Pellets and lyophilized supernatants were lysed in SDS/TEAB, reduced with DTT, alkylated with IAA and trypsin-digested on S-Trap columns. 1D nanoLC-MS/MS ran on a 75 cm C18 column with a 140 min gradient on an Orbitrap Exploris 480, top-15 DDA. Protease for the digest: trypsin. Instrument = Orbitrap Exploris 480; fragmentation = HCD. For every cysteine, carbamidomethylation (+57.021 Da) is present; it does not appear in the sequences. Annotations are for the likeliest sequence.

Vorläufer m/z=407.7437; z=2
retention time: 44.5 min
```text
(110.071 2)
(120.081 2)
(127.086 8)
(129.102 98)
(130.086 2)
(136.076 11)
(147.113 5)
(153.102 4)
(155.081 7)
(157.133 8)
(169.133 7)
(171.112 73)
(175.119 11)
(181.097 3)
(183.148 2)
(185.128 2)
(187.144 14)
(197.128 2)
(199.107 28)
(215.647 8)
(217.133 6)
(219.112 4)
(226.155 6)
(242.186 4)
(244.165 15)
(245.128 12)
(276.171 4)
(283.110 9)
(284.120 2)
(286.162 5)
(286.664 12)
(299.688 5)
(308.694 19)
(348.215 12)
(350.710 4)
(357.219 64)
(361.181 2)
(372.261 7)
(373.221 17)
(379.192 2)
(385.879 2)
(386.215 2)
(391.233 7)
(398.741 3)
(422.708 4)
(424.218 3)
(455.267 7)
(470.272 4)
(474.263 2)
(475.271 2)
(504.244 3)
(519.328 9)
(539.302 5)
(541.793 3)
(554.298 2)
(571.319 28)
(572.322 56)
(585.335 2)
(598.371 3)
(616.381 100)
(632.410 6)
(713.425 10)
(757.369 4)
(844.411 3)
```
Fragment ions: {"616.381": "y5", "129.102": "y1-H2O", "171.112": "a2", "357.219": "y6 2+", "199.107": "b2", "571.319": "b5", "308.694": "y5 2+", "373.221": "int PFK", "244.165": "y2", "245.128": "int PF", "519.328": "y4", "372.261": "y3", "226.155": "y2-H2O", "217.133": "int PF-CO", "286.162": "b5 2+", "147.113": "y1", "276.171": "int FK", "470.272": "int PPFK", "398.741": "precursor-H2O 2+", "181.097": "b2-H2O", "120.081": "imm. F", "554.298": "b5-NH3", "130.086": "y1-NH3"}
Possible identities:
1. TPPFKPK	very strong, 99%
Modifications: none | Calculated monoisotopic mass: 813.4749 Da | Intensity explained: 66% | Neutral mass: 813.473 Da